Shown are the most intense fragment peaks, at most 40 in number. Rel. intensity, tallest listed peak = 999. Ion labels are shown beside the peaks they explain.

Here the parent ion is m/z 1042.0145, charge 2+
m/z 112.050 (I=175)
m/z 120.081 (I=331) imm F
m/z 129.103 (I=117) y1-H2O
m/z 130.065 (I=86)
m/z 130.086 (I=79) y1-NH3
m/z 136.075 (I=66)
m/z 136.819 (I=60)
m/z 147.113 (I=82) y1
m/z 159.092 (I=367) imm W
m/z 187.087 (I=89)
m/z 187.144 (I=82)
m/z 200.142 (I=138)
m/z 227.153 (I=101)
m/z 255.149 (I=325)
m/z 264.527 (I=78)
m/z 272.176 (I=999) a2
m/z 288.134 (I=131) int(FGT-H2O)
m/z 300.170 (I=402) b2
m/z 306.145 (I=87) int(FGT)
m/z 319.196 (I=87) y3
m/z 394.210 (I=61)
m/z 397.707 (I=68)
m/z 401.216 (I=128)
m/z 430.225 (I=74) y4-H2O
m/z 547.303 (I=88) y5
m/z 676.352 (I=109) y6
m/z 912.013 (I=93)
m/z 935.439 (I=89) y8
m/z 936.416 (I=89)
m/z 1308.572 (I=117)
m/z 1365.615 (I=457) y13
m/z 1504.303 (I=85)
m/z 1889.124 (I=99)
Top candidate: WLFGTIGANTSC[Carbamidomethyl]VEVETAK
Chance of being right: 90%
Mods: carbamidomethylation on C12 | Formula: C92H143N23O30S | Theoretical neutral mass: 2082.0092 Da | Share of listed intensity explained: 64% | Backbone bonds with an ion: 7 of 18 | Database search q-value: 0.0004 | Protein match: Metallo-beta-lactamase (TPE_1547, S5ZN75) | Location: 53-71 | Precursor neutral mass: 2082.014 Da | Residues whose order the peaks leave open: W1-L2, F3-I6, G7-S11, C12-V13, V15-E16, T17-A18

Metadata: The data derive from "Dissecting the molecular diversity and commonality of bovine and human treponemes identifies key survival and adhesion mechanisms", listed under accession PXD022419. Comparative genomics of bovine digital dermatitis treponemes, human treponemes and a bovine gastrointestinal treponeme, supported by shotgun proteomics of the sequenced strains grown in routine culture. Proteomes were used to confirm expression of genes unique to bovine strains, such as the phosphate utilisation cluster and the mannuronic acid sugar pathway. Enzyme: trypsin. The instrument in this experiment was Q Exactive.